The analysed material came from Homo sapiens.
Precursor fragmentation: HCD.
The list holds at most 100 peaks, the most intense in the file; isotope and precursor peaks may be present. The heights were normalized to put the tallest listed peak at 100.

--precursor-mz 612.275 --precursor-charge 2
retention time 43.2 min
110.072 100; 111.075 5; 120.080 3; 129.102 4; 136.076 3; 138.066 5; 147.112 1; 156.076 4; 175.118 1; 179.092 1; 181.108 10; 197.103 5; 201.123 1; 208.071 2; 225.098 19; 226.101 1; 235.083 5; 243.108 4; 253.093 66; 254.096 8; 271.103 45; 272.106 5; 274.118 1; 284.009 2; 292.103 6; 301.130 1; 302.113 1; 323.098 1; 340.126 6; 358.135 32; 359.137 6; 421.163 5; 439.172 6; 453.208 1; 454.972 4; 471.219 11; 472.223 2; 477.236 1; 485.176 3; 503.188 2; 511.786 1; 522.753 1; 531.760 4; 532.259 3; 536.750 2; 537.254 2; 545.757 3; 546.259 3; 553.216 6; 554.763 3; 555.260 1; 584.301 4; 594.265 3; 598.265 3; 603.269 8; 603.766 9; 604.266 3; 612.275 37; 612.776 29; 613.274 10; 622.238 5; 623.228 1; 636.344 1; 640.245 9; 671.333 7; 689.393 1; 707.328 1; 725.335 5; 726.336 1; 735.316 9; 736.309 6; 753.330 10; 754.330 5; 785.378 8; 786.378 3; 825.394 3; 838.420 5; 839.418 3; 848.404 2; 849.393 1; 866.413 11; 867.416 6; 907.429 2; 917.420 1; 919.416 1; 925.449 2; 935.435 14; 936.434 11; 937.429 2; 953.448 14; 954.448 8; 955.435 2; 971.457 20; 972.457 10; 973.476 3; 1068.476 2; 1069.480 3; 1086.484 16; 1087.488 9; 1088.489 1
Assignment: HDWNSLLSHD - 99%
Elemental formula: C53H74N16O18 | Theoretical neutral mass: 1222.5367 Da | Intensity explained: 87% | Bonds covered: 9 of 9 | Protein match: FAD-dependent oxidoreductase domain-containing protein 2 (FOXRED2, Q8IWF2) | Precursor neutral mass: 1222.535 Da | Residues whose order the peaks leave open: none
Peak identities: imm. H = 110.072; imm. H isotope = 111.075; int SL = 201.123; a2 = 225.098; a2 isotope = 226.101; b2-H2O = 235.083; b2 = 253.093; b2 isotope = 254.096; y2 = 271.103; y2 isotope = 272.106; int DW-CO = 274.118; int WN = 301.130; int DW = 302.113; y3-H2O = 340.126; y3 = 358.135; y3 isotope = 359.137; b3-H2O = 421.163; b3 = 439.172; y4-H2O = 453.208; y4 = 471.219; y4 isotope = 472.223; int DWNS = 503.188; b9-H2O^2+ = 536.750; b9-H2O^2+ isotope = 537.254; b9^2+ = 545.757; b9^2+ isotope = 546.259; b4 = 553.216; y5 = 584.301; parent-H2O^2+ = 603.269; parent-NH3^2+ = 603.766; parent-NH3^2+ isotope = 604.266; parent^2+ = 612.275; parent^2+ isotope = 612.776; parent^2+ 2nd isotope = 613.274; b5-H2O = 622.238; b5 = 640.245; y6 = 671.333; a6 = 725.335; a6 isotope = 726.336; b6-H2O = 735.316; b6-NH3 = 736.309; b6 = 753.330; b6 isotope = 754.330; y7 = 785.378; y7 isotope = 786.378; a7 = 838.420; a7 isotope = 839.418; b7-H2O = 848.404; b7-NH3 = 849.393; b7 = 866.413; b7 isotope = 867.416; a8 = 925.449; b8-H2O = 935.435; b8-H2O isotope = 936.434; b8-H2O 2nd isotope = 937.429; b8 = 953.448; b8 isotope = 954.448; y8 = 971.457; y8 isotope = 972.457; y9-H2O = 1068.476; y9-H2O isotope = 1069.480; y9 = 1086.484; y9 isotope = 1087.488; y9 2nd isotope = 1088.489